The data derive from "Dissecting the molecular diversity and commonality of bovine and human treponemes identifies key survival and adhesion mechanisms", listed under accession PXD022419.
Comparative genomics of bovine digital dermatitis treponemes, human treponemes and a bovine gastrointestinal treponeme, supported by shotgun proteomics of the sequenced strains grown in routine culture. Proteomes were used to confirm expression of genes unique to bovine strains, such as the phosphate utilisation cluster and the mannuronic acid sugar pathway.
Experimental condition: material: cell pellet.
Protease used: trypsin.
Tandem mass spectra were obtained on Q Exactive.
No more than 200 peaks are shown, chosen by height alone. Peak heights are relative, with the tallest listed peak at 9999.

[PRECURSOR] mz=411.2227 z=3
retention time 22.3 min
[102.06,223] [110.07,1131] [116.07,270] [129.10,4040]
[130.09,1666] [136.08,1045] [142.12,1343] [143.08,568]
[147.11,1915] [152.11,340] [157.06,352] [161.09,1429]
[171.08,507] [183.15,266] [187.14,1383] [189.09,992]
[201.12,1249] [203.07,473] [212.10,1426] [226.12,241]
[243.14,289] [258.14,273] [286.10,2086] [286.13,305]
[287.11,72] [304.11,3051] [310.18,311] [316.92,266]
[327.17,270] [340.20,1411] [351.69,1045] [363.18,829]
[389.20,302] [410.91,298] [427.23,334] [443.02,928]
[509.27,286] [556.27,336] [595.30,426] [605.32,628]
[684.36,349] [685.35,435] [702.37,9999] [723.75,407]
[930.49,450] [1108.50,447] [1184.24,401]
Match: ITSDIPNKSEK - near certain
Modified residues: none | Formula: C52H90N14O20 | Monoisotopic mass: 1230.6456 Da | Mass error: +0.6 ppm | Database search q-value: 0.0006 | Protein: DNA-directed RNA polymerase subunit beta (rpoB, A0AA87NM94) | Residues: 805-815 | Neutral mass: 1230.646 Da
What each peak is:
m/z 102.06: immonium E
m/z 129.10: y1-H2O
m/z 130.09: y1-NH3
m/z 147.11: y1
m/z 161.09: internal TS-CO
m/z 171.08: internal TS-H2O
m/z 187.14: a2
m/z 189.09: internal TS
m/z 203.07: internal SD
m/z 212.10: internal PN
m/z 243.14: internal NK
m/z 258.14: y2-H2O
m/z 286.10: internal TSD-H2O
m/z 287.11: internal TSD-H2O iso1
m/z 304.11: internal TSD
m/z 340.20: internal PNK
m/z 351.69: y6^2+
m/z 363.18: y3
m/z 427.23: internal PNKS
m/z 556.27: internal PNKSE
m/z 605.32: y5
m/z 684.36: y6-H2O
m/z 685.35: y6-NH3
m/z 702.37: y6
m/z 930.49: y8